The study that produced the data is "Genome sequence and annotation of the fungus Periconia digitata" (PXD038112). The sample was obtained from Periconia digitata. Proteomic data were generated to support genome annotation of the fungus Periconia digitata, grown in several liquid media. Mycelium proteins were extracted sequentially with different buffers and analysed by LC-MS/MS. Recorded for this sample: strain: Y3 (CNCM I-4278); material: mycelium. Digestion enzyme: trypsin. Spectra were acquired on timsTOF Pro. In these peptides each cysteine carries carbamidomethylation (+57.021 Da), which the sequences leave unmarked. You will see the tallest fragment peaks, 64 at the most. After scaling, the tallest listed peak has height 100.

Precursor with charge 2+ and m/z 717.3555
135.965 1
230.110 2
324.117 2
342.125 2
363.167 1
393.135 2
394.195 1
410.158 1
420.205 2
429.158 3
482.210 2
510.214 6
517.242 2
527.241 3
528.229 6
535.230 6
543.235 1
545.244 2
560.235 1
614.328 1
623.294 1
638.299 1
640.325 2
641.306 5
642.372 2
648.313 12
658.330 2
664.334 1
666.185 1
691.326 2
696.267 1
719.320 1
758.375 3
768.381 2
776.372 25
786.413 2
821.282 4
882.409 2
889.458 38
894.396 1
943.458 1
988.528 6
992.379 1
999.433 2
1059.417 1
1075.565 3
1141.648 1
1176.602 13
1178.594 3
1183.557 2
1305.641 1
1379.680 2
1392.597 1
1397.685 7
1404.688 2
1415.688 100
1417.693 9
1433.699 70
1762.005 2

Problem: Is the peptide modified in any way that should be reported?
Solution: No modification to report.

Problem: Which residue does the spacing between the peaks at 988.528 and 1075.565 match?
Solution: Gap 87.037: serine (S), residue mass 87.032.

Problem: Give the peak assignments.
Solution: 420.205 is y4 | 535.230 is y5 +D | 648.313 is y6 +L | 776.372 is y7 +Q | 889.458 is y8 +I | 988.528 is y9 +V | 1075.565 is y10 +S | 1176.602 is y11 +T | 1305.641 is y12 +E | 545.244 is b5 | 658.330 is b6 +I | 342.125 is b3-NH3 | 429.158 is b4-NH3 | 527.241 is b5-H2O | 528.229 is b5-NH3 | 640.325 is b6-H2O | 641.306 is b6-NH3 | 768.381 is b7-H2O | 1183.557 is b11-NH3 | 230.110 is a2 | 1433.699 is parent

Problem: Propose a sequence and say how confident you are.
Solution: QETSVIQLDGESK
Match confidence: 0.99